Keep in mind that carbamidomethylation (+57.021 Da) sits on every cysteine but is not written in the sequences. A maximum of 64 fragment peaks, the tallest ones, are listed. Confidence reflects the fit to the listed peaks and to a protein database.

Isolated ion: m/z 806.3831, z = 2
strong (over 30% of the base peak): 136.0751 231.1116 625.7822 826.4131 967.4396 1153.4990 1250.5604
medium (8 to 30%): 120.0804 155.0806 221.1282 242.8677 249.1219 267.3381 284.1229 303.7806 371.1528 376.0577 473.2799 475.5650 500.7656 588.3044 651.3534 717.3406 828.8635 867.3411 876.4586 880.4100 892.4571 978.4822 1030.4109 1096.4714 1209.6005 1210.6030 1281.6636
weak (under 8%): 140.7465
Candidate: FTLPGESYEDALNR 99%
PTMs: none; Calculated mass: 1610.7577 Da; Matched intensity: 66%; Bonds covered: 9 of 13; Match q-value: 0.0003; Protein: Mucin-5AC-like (LOC116293413, A0A6P8HLS4); Neutral mass: 1610.752 Da; Peptide ends: one end was not made by the enzyme; Order taken from the database: F1-T2, A11-R14
Matched peaks: 625.7822 = y(11) 2+, 1250.5604 = y(11), 136.0751 = Imm-Y, 231.1116 = b(2)-H2O, 967.4396 = y(8), 1153.4990 = y(10), 155.0806 = int(PG), 284.1229 = int(PGE), 473.2799 = y(4), 371.1528 = int(PGES), 120.0804 = Imm-F, 880.4100 = y(7), 249.1219 = b(2), 588.3044 = y(5), 221.1282 = a(2), 1096.4714 = y(9), 717.3406 = y(6)

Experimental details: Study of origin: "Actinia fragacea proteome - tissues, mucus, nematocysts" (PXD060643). Taxon: Actinia fragacea. The sample: extract: SDT buffer protein extract, trypsin digest. Protein cleavage by trypsin. Run on Q Exactive HF, fragmented with HCD.